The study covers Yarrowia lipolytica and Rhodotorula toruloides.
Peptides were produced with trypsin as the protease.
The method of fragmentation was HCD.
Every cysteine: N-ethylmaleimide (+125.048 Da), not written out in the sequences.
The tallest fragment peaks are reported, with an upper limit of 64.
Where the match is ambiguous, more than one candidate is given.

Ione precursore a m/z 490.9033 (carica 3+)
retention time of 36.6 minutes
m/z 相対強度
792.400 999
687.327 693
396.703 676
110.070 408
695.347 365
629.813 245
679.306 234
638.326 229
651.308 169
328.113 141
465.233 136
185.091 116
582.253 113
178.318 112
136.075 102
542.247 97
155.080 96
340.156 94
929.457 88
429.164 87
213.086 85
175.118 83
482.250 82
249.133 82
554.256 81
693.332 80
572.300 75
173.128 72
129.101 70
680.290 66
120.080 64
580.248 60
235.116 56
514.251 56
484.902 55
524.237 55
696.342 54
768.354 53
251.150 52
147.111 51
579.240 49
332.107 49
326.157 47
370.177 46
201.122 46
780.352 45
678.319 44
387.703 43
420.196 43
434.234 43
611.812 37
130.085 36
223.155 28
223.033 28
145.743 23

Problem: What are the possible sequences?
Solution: PDDTLHPGFGTSAR - 0.99

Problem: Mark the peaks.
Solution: imm H (110.070), imm F (120.080), PG internal (155.080), y1 (175.118), a2 (185.091), b2 (213.086), LH-CO internal (223.155), LH internal (251.150), b3 (328.113), DDT internal (332.107), b6++ (340.156), y8-H2O++ (387.703), y8++ (396.703), b4 (429.164), y4 (434.234), y9++ (465.233), precursor-H2O+++ (484.902), a5 (514.251), b5-H2O (524.237), b5 (542.247), y11++ (572.300), y12++ (629.813), y6 (638.326), a6 (651.308), y7-NH3 (678.319), b6 (679.306), y13++ (687.327), y7 (695.347), y8 (792.400), y9 (929.457)

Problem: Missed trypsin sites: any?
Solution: No missed sites.

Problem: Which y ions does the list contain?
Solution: y1, y4, y6, y7, y8, y9, y11, y12 and y13.

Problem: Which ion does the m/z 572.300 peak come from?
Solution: The signal at m/z 572.300 is annotated y11++: the last 11 residues (TLHPGFGTSAR), charge 2+.

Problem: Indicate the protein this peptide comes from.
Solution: BY PROTMAP: gi|472580749|gb|EMS18527.1| AMP-activated protein kinase beta subunit [Rhodosporidium toruloides NP11] gi|647402975|emb|CDR49163.1| RHTO0S23e02014g1_1 [Rhodosporidium toruloides] (FGENESH: predicted gene_1.14, A0A0K3C5N9, Rhodotorula toruloides), residues 238 to 251.